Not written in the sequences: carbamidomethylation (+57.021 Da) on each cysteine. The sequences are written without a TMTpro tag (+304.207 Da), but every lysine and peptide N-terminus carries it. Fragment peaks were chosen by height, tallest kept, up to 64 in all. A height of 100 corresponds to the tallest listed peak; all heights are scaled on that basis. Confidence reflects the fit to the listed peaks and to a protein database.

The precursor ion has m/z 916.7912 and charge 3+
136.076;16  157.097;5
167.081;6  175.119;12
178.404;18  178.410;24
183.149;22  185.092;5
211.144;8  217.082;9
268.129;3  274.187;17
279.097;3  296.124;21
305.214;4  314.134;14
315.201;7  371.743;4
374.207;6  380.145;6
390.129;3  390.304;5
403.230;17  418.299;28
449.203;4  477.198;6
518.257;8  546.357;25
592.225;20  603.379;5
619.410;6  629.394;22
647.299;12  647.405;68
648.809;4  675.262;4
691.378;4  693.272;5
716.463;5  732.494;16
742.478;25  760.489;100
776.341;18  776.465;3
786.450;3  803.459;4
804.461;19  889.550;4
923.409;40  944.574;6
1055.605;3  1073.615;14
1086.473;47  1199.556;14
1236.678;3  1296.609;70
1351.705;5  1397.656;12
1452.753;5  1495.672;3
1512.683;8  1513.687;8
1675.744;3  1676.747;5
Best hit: IQTLPSEYDTPLYFEEDEVR
Match probability: 99%
PTMs: only the fixed ones; Chemical formula: C118[13C]7H187N25[15N]2O42; Monoisotopic mass: 2747.3502 Da; Backbone bonds with an ion: 18 of 19; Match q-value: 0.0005; Taxon: Homo sapiens
Peak assignments: 175.12 y_1, 274.19 y_2, 403.23 y_3, 518.26 y_4, 647.30 y_5, 776.34 y_6, 923.41 y_7, 1086.47 y_8, 1199.56 y_9, 1296.61 y_10, 648.81 y_10²⁺, 1397.66 y_11, 1512.68 y_12, 1675.74 y_13, 418.30 b_1, 546.36 b_2, 647.41 b_3, 760.49 b_4, 944.57 b_6, 1073.62 b_7, 1236.68 b_8, 1351.71 b_9, 1452.75 b_10, 629.39 b_3-H2O, 742.48 b_4-H2O, 1055.61 b_7-H2O, 390.30 a_1, 619.41 a_3, 732.49 a_4, 157.10 int(PS-CO), 167.08 int(PS-H2O), 183.15 int(LP-CO), 185.09 int(PS), 211.14 int(LP), 217.08 int(SE), 279.10 int(YD), 296.12 int(PSE-H2O), 314.13 int(PSE), 374.21 int(PLY), 380.15 int(SEY), 477.20 int(PSEY), 592.23 int(PSEYD), 693.27 int(PSEYDT), 136.08 Imm-Y, 305.21 whole tag, 1513.69 y_12 isotope, 1676.75 y_13 isotope

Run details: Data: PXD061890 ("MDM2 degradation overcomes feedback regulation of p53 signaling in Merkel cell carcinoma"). The specimen is from Homo sapiens. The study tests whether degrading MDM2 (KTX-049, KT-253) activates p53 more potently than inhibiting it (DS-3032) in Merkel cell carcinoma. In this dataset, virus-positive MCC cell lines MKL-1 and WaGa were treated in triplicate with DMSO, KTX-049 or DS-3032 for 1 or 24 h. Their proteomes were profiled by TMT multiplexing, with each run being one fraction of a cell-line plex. Proteins were digested with trypsin. The instrument in this experiment was Orbitrap Fusion Lumos; ions were fragmented by HCD.